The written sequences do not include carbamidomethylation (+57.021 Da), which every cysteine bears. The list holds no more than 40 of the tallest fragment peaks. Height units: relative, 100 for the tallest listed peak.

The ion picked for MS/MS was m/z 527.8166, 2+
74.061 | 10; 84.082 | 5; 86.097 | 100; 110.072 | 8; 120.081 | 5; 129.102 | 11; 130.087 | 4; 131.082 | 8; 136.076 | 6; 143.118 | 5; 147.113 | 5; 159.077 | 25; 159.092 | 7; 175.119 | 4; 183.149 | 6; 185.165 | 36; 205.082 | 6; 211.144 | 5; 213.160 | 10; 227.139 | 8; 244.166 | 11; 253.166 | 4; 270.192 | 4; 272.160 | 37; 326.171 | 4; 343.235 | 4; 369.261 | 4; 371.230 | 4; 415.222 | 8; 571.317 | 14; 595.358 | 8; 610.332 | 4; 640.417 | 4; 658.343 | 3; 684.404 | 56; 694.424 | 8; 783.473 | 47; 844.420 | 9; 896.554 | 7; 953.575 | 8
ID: TGLVLRPLDA 99%
PTMs: none; Chemical formula: C47H83N13O14; Mass error: +0.4 ppm; Protein match: DUF1015 domain-containing protein (FRAAL5189, Q0RFB7); Order not fixed by the main ion series: P7-L8, D9-A10
Fragment assignments: 205.08 -> y2, 415.22 -> y4, 571.32 -> y5, 684.40 -> y6, 783.47 -> y7, 896.55 -> y8, 953.58 -> y9, 159.08 -> b2, 272.16 -> b3, 371.23 -> b4, 640.42 -> b6, 74.06 -> a1, 131.08 -> a2, 244.17 -> a3, 343.24 -> a4, 183.15 -> internal PL-CO, 185.17 -> internal LV-CO, 211.14 -> internal PL, 213.16 -> internal LV, 270.19 -> internal LR, 326.17 -> internal PLD, 369.26 -> internal VLR, 86.10 -> imm. L/I

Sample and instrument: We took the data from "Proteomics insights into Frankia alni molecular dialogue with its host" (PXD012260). The sample originates from Frankia alni ACN14a. The sample: strain: ACN14a. Protein cleavage by trypsin. The measurements were made on Q Exactive.